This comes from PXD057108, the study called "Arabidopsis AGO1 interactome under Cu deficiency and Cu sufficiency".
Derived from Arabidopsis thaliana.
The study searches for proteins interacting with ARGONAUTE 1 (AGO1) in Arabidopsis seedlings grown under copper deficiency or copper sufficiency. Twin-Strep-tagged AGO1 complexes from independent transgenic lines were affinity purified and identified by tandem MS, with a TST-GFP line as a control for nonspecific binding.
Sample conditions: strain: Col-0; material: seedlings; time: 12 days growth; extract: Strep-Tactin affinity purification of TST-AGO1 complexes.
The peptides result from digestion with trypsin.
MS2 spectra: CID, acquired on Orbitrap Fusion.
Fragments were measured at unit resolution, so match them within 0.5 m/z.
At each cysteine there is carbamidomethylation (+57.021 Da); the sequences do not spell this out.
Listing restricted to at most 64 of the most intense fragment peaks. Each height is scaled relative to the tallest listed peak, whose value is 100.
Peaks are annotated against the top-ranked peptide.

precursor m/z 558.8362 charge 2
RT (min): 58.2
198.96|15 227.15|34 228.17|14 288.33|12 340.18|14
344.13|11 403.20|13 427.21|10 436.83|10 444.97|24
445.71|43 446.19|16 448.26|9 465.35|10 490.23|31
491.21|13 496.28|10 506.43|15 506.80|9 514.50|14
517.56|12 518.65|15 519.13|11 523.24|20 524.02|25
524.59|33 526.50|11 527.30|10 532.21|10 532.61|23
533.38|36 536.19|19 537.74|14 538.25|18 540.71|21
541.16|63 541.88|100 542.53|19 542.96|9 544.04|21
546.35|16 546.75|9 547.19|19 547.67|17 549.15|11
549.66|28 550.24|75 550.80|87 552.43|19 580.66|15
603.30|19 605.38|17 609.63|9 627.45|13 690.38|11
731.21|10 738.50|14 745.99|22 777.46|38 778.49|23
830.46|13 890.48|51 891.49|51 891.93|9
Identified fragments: 227.15 (b2), 288.33 (y2), 340.18 (b3), 403.20 (y3), 427.21 (b4), 445.71 (y8^2+), 490.23 (y4), 491.21 (y4 isotope), 496.28 (b5-18), 514.50 (b5), 550.24 (precursor-18^2+), 550.80 (precursor-17^2+), 603.30 (y5), 627.45 (b6), 690.38 (y6), 777.46 (y7), 778.49 (y7 isotope), 890.48 (y8)
Sequences that fit:
1) LLLSSISDLR: 50%
2) LLISSISDIR: 50%
I/L variants: identical fragment masses.